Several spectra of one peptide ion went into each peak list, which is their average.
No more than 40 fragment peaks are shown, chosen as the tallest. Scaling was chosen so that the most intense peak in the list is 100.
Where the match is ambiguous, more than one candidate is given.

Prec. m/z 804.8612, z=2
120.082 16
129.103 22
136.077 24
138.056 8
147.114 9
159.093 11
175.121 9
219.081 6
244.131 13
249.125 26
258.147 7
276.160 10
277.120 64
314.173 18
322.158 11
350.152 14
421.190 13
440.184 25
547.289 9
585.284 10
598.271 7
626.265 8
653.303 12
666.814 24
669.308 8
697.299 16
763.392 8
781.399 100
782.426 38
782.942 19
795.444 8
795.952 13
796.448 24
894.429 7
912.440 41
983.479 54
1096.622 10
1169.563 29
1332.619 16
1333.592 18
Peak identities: 147.114 y1, 276.160 y2, 547.289 y4, 781.399 y6, 912.440 y7, 983.479 y8, 1169.563 y9, 585.284 y9++, 1332.619 y10, 666.814 y10++, 277.120 b2, 440.184 b3, 626.265 b4, 697.299 b5, 1333.592 b10, 129.103 y1-H2O, 258.147 y2-H2O, 763.392 y6-H2O, 894.429 y7-H2O, 249.125 a2, 598.271 a4, 669.308 a5, 322.158 int YW-CO, 350.152 int YW, 421.190 int YWA, 120.082 imm(F), 136.077 imm(Y), 159.093 imm(W)
Rank 1: FEYWAMPHK[+27.9949]DEK
Estimated probability: 0.99
Theoretical neutral mass: 1607.7079 Da; Explained intensity: 77%; Bonds covered: 8 of 11; Taxon: Escherichia coli; Stretches of unproven order: F1-E2, P7-H8, K9-D10

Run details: Source organism: Escherichia coli. Peptides were fragmented with HCD.